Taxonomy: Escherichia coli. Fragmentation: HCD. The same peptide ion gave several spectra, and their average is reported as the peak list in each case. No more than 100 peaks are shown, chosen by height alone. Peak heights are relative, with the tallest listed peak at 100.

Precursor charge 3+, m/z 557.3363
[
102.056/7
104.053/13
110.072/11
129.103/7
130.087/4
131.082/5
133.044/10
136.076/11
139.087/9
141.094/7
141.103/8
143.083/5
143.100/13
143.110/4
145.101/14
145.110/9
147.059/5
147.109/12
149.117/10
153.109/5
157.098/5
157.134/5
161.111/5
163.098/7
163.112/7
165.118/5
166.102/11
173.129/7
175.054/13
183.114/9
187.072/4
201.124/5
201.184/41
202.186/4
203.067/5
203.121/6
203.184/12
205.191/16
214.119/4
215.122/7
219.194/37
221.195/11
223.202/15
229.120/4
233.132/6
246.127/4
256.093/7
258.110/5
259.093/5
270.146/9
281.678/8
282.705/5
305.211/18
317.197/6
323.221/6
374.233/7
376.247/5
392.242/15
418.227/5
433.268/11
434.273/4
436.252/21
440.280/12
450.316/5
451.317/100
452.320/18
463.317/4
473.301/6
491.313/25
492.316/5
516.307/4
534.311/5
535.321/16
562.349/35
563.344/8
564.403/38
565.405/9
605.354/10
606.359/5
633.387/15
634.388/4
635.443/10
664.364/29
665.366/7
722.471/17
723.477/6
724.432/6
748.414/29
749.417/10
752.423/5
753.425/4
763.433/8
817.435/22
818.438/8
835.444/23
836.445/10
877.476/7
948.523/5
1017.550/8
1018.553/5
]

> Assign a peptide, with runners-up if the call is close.
1. (itraq8)-SVAADSLSAIK(itraq8)	0.99

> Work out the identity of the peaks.
451.317 -> y1 | 564.403 -> y2 | 562.349 -> b3 | 748.414 -> b5 | 491.313 -> b2 | 835.444 -> b6 | 817.435 -> b6-H2O | 305.211 -> tag ion | 452.320 -> y1+i | 722.471 -> y4 | 392.242 -> b1 | 633.387 -> b4 | 749.417 -> b5+i | 635.443 -> y3 | 836.445 -> b6+i | 565.405 -> y2+i | 818.438 -> b6-H2O+i | 1017.550 -> b8-H2O | 563.344 -> b3+i | 473.301 -> b2-H2O | 723.477 -> y4+i | 258.110 -> int(AAD) | 948.523 -> b7 | 492.316 -> b2+i | 282.705 -> y2²⁺ | 1018.553 -> b8-H2O+i | 463.317 -> a2 | 634.388 -> b4+i

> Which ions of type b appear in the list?
b1, b2, b3, b4, b5, b6 and b7.

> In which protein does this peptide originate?
Formate acetyltransferase 1 (pflB, P09373), residues 531 to 541.